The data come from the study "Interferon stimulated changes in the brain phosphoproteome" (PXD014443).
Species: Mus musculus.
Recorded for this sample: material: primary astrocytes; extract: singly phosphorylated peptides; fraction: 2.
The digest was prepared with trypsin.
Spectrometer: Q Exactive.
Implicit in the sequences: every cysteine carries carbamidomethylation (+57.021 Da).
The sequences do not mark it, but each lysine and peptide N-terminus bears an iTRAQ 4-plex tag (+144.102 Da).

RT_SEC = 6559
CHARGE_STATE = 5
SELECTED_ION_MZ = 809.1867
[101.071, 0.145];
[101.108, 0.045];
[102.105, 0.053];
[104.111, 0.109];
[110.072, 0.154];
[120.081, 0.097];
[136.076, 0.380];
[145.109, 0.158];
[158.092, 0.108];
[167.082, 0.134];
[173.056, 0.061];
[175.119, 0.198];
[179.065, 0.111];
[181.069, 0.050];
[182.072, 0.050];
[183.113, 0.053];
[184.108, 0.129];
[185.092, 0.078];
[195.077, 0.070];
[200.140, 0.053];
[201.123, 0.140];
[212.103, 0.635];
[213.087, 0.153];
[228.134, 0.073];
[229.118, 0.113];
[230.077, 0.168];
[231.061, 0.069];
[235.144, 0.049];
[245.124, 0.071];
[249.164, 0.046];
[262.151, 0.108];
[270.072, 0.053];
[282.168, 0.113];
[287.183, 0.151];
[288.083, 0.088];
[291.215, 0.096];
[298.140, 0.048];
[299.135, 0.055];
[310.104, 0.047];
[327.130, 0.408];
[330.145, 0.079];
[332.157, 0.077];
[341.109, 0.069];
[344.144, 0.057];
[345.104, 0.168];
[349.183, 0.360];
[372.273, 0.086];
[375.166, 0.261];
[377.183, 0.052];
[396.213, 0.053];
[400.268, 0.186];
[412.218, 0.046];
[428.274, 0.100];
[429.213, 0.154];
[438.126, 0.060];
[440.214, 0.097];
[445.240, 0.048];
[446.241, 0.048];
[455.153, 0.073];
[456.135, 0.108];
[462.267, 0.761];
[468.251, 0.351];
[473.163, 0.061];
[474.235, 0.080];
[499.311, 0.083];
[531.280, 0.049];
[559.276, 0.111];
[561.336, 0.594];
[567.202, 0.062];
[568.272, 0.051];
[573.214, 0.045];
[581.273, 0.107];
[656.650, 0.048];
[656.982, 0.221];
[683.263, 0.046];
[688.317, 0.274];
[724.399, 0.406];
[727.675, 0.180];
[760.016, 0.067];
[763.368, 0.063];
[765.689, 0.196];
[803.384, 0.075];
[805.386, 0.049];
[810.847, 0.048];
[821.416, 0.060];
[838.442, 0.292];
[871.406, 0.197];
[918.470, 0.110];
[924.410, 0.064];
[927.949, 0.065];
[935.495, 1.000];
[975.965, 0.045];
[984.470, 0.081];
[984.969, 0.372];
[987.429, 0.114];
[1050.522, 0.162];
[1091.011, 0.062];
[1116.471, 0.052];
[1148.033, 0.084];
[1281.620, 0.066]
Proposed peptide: HGGYQPSDEHKTDLNPDNLQGGDDLDPNYVLSSR, probable, 90%
Mods: only the fixed ones
Monoisotopic mass: 4040.8980 Da
Precursor mass error: -0.2 ppm
Intensity explained: 66%
Backbone bonds with an ion: 13 of 33
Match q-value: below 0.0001
From protein: Creatine kinase B-type (Ckb, Q04447)
Location: 97-130
Taxon: Mus musculus
Stretches of unproven order: Q5-N15, P16-L25
Annotated peaks:
y1	175.119
y2	262.151
y3	349.183
y4	462.267
y5	561.336
y6	724.399
y7	838.442
y8	935.495
y8^2	468.251
y9	1050.522
b1	282.168
b3	396.213
b4	559.276
b15^2	984.470
b15^3	656.650
y1-17	158.092
y2-17	245.124
y3-17	332.157
y4-17	445.240
y7-17	821.416
y8-17	918.470
b15-17^2	975.965
a4	531.280
internal PS-18	167.082
internal GD	173.056
internal LS-18	183.113
internal NP-28	184.108
internal PS	185.092
internal LN-28	200.140
internal LS	201.123
internal NP	212.103
internal PD	213.087
internal LN	228.134
internal DL	229.118
internal DN	230.077
internal DD	231.061
internal GDD	288.083
internal NPD	327.130
internal DDL	344.144
internal GGDD	345.104
internal PNY	375.166
internal NYV	377.183
internal DLNP	440.214
internal PNYV	474.235
internal PDNLQ	568.272
immonium Q	101.071
immonium H	110.072
immonium Y	136.076
tag ion	145.109